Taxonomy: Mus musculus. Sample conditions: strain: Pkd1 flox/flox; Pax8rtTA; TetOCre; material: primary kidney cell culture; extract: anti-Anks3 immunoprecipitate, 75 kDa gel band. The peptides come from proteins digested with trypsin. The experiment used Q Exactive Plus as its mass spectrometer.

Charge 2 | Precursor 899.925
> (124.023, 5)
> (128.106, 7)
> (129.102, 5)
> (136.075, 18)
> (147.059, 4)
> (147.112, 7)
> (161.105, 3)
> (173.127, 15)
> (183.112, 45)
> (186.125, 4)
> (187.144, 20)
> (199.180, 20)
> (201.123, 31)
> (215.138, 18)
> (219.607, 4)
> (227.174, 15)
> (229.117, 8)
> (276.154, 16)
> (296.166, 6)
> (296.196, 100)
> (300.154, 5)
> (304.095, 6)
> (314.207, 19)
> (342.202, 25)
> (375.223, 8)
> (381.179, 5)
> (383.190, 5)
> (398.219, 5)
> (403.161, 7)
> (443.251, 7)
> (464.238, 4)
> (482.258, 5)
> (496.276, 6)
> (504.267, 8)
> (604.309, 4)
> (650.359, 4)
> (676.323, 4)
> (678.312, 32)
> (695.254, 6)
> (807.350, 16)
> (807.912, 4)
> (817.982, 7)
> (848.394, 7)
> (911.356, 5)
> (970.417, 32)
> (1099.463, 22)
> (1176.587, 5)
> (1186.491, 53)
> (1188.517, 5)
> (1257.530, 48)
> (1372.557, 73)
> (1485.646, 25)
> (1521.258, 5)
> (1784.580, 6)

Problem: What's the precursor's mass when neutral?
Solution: Subtract 1.00728 from the m/z and multiply the result by 2: 1797.835 Da.

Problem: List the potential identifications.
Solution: VTLLDASEYEC(pam)EVEK (prob. 0.90)

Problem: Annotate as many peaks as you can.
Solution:
147.112  y1
276.154  y2
375.223  y3
504.267  y4
678.312  y5
807.350  y6
970.417  y7
1099.463  y8
1186.491  y9
1257.530  y10
1372.557  y11
1485.646  y12
201.123  b2
314.207  b3
129.102  y1-H2O
183.112  b2-H2O
296.196  b3-H2O
173.127  a2
187.144  int(TL-CO)
199.180  int(LL-CO)
215.138  int(TL)
227.174  int(LL)
229.117  int(LD)
300.154  int(LDA)
304.095  int(EC(pam))
342.202  int(LLD)
403.161  int(C(pam)EV)
443.251  int(TLLD)
136.075  immonium Y